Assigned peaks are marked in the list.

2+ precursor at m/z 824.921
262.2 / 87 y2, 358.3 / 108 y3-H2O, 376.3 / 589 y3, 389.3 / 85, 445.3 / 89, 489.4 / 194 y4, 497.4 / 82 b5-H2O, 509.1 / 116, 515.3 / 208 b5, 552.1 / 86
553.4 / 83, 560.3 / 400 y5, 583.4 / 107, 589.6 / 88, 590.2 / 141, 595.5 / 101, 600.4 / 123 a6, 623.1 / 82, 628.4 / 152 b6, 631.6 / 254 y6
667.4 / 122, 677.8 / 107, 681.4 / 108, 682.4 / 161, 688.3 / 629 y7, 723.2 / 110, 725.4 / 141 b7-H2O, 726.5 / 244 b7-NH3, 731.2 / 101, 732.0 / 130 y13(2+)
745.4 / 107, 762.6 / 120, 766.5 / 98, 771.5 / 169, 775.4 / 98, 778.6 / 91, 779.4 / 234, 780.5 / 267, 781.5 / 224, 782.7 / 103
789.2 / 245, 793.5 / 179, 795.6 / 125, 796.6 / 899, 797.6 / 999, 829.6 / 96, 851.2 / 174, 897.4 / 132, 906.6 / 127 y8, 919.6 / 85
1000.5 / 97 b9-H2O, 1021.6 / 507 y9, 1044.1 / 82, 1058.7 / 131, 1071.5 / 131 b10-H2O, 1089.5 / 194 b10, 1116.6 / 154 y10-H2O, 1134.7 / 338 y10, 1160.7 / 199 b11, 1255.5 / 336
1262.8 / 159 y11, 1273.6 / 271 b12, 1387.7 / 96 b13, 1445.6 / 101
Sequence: SVSLQLDW[Dioxidation]GAAINSR, 0.90
Modifications: dioxidation on W8
Formula: C70H113N21O25
Cleavages seen: 11 of 14
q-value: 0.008
Precursor neutral mass: 1647.827 Da
Stretches of unproven order: S1-V2, S3-L4, S14-R15

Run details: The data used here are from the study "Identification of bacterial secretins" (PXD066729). The sample: organism: Oscillatoria lutea; material: cell envelope. Digestion: trypsin. Acquired on LTQ Orbitrap Elite with CID. Fragment m/z values are accurate only to about 0.5.